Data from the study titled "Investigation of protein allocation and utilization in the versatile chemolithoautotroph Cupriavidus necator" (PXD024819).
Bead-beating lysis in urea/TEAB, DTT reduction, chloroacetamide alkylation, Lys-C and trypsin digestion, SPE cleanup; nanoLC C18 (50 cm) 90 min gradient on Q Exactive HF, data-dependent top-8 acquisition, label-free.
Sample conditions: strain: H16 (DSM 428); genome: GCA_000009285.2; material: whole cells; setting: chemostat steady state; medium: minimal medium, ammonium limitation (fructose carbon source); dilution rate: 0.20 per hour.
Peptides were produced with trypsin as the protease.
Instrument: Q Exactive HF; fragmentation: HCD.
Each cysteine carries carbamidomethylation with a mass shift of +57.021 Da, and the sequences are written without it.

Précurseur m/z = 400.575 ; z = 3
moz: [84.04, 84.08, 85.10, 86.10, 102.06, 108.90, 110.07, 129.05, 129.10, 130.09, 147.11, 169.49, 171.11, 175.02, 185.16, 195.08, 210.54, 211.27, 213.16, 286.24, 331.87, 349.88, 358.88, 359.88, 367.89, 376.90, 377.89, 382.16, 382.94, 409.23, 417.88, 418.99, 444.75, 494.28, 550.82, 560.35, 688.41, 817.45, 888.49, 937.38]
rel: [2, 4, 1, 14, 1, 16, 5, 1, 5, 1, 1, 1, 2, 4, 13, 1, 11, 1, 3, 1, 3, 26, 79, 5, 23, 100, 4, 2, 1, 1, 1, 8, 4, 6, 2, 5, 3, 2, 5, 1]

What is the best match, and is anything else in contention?
VLVAEQSAVRK - 0.99

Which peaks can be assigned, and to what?
86.10,imm(L/I)
185.16,a2
494.28,y9²⁺
888.49,y8
560.35,y5
129.10,y1-H2O
444.75,y8²⁺
84.08,imm(K-NH3)
213.16,b2
688.41,y6
817.45,y7
550.82,y10²⁺
84.04,imm(E-H2O)
409.23,y7²⁺
130.09,y1-NH3
147.11,y1
102.06,imm(E)